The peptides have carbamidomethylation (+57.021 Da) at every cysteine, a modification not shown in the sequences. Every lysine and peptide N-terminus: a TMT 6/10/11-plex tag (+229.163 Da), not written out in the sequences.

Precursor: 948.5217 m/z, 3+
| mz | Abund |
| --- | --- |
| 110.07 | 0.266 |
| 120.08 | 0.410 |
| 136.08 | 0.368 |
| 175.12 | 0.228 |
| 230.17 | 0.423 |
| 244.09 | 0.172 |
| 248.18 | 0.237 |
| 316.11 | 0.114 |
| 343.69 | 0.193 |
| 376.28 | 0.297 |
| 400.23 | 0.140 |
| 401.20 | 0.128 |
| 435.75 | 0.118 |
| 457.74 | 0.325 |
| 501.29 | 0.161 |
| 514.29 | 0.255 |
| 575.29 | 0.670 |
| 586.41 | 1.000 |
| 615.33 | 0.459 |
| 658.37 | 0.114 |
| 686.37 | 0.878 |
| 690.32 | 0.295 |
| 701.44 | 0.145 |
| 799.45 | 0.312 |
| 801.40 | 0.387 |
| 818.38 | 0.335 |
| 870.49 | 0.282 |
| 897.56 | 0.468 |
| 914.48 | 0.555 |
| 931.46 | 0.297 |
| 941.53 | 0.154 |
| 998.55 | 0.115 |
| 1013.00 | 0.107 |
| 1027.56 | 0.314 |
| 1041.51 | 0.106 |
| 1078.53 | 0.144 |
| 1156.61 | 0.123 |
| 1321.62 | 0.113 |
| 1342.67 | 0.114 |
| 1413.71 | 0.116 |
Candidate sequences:
1) GQEEQLIEADAYVSALPVDPLK [highly likely]
Modified residues: only the fixed ones
Backbone bonds with an ion: 10 of 21
Fragment ions: [(136.08, "Imm-Y"), (230.17, "tag ion"), (316.11, "internal EAD"), (376.28, "y1"), (586.41, "y3"), (701.44, "y4"), (801.40, "b5"), (897.56, "y6"), (914.48, "b6"), (1027.56, "b7"), (1156.61, "b8"), (1342.67, "b10"), (1413.71, "b11")]

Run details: Sample: Synechococcus elongatus PCC 7942 = FACHB-805. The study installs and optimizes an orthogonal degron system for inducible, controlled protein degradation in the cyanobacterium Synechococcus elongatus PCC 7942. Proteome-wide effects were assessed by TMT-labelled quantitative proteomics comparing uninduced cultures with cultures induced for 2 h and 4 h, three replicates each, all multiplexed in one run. Sample conditions: strain: PCC 7942; method: TMT labelling, nanoLC-MS/MS Q Exactive HF-X, HCD DDA; mixed conditions: uninduced, 2 h induced, 4 h induced degron system (3 replicates each). Enzyme: trypsin.